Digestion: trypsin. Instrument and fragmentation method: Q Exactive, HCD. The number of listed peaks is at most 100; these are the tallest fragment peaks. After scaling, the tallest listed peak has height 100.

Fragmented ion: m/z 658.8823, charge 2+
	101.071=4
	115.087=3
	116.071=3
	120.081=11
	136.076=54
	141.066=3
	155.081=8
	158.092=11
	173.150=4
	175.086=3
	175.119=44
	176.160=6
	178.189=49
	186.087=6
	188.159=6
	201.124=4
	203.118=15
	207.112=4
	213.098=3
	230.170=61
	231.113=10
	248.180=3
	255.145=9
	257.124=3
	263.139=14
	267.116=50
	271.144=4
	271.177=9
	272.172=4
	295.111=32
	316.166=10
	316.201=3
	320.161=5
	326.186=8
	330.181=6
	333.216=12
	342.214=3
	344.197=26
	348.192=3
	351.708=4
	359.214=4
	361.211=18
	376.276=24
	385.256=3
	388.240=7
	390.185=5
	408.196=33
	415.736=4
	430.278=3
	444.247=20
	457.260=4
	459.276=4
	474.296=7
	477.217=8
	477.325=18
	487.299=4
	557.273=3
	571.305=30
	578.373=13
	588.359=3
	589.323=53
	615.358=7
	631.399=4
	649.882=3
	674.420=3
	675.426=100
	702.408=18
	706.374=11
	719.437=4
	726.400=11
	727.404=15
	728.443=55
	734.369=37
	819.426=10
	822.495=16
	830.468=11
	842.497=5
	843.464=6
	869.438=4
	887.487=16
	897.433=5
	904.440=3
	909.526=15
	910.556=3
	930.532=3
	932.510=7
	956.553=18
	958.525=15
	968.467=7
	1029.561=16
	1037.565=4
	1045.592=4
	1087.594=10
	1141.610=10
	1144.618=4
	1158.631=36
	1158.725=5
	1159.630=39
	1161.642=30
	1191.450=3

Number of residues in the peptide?
Its length is 10 residues.

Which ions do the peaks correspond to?
175.119 y1
430.278 y4
487.299 y5
615.358 y6
728.443 y7
843.464 y8
956.553 y9
361.211 b1
474.296 b2
589.323 b3
702.408 b4
830.468 b5
887.487 b6
958.525 b7
1029.561 b8
158.092 y1-NH3
271.177 y2-NH3
342.214 y3-NH3
333.216 a1
930.532 a7
649.882 precursor-H2O^2
257.124 internal QGA
101.071 immonium Q
230.170 intact tag

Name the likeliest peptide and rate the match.
(tmt)-MLDLQGAALR
Match confidence: secure
Also possible: none found

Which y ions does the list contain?
y1, y4, y5, y6, y7, y8 and y9.